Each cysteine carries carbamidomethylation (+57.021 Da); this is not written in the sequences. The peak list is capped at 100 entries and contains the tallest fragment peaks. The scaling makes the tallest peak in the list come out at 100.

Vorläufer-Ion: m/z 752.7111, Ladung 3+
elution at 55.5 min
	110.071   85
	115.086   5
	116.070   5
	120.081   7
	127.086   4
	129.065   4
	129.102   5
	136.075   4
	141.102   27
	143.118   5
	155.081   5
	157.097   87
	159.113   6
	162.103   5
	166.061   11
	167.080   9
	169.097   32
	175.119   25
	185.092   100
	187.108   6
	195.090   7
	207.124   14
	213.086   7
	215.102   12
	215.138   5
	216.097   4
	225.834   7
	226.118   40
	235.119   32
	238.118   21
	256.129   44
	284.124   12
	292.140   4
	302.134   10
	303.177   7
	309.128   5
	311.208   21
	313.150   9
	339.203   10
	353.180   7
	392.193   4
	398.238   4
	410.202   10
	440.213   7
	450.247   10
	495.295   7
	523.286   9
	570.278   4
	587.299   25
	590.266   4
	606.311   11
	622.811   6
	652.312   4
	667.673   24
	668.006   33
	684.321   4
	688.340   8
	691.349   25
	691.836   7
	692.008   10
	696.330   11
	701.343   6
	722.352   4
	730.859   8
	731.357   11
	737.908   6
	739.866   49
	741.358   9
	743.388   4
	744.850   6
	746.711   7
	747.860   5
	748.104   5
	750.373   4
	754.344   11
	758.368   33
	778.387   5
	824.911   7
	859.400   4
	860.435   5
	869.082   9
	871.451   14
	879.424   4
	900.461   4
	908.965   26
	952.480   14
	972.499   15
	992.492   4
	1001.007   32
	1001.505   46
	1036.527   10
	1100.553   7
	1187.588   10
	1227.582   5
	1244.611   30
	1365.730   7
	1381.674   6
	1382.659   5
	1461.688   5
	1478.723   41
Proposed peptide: SPAPSPAGIPHGSQTIGNHFQR
Probability: 99%
Could also be: nothing close
Mods: none | Theoretical neutral mass: 2255.1196 Da | Bonds covered: 19 of 21 | Protein: AT-rich interactive domain-containing protein 2 (ARID2, Q68CP9) | Termini: one end was not made by the enzyme | Residues the ladder does not order: S1-P2, G8-I9
Ion assignments:
175.119	y1
303.177	y2
450.247	y3
587.299	y4
701.343	y5
758.368	y6
871.451	y7
972.499	y8
1100.553	y9
1187.588	y10
1244.611	y11
622.811	y11(2+)
1381.674	y12
1478.723	y13
739.866	y13(2+)
824.911	y15(2+)
860.435	y16(2+)
908.965	y17(2+)
952.480	y18(2+)
1001.007	y19(2+)
667.673	y19(3+)
1036.527	y20(2+)
691.349	y20(3+)
185.092	b2
256.129	b3
353.180	b4
440.213	b5
778.387	b17(2+)
570.278	y4-NH3
684.321	y5-NH3
1227.582	y11-NH3
1461.688	y13-NH3
730.859	y13-H2O(2+)
731.357	y13-NH3(2+)
900.461	y17-NH3(2+)
992.492	y19-NH3(2+)
167.080	b2-H2O
238.118	b3-H2O
157.097	a2
746.711	precursor-H2O(3+)
129.065	int(AG)
141.102	int(PA-CO)
169.097	int(PA)
207.124	int(PH-CO)
215.138	int(TI)
216.097	int(SQ)
226.118	int(PAG)
235.119	int(PH)
292.140	int(PHG)
309.128	int(GNH)
313.150	int(SPAG)
339.203	int(PAGI)
410.202	int(PSPAG)
523.286	int(PSPAGI)
110.071	imm. H
120.081	imm. F
668.006	y19(3+) M+1
1001.505	y19(2+) M+1

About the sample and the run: The sample was sourced from Homo sapiens. The sample: strain: Expi293F; material: purified recombinant PBAF complex bound to acetylated nucleosome; treatment: DSS cross-linking with ADP-BeF3. The peptides result from digestion with trypsin. The mass spectrometer used was Q Exactive, with HCD as the fragmentation method.